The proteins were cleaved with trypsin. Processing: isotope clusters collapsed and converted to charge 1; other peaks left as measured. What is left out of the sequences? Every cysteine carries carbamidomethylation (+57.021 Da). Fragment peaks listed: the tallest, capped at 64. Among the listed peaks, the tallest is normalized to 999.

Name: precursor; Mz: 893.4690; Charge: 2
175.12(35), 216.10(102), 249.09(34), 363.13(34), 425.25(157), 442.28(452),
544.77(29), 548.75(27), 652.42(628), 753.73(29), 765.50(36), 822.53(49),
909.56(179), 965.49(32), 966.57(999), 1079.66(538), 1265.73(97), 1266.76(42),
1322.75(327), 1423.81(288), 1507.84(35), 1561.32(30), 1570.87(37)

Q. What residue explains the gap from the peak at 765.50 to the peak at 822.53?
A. The two peaks differ by 57.03; this matches glycine (G), residue mass 57.02.

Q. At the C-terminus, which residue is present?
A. Arginine (R).

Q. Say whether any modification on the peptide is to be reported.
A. Yes, namely oxidation on M3.

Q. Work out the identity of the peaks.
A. y1 +R at 175.12 | y4 +PGL at 442.28 | y6 +PI at 652.42 | y7 +I at 765.50 | y8 +G at 822.53 | y9 +S at 909.56 | y10 +G at 966.57 | y11 +L at 1079.66 | y12 +W at 1265.73 | y13 +G at 1322.75 | y14 +T at 1423.81 | b2 +SQ at 216.10 | b3 +M[+15.9949] at 363.13 | y4-NH3 at 425.25 | int M[+15.9949]T at 249.09

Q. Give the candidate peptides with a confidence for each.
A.
1) SQM[+15.9949]TGWLGSGIPIPGLR [near certain, 99%]

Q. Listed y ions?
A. y1, y4, y6, y7, y8, y9, y10, y11, y12, y13 and y14.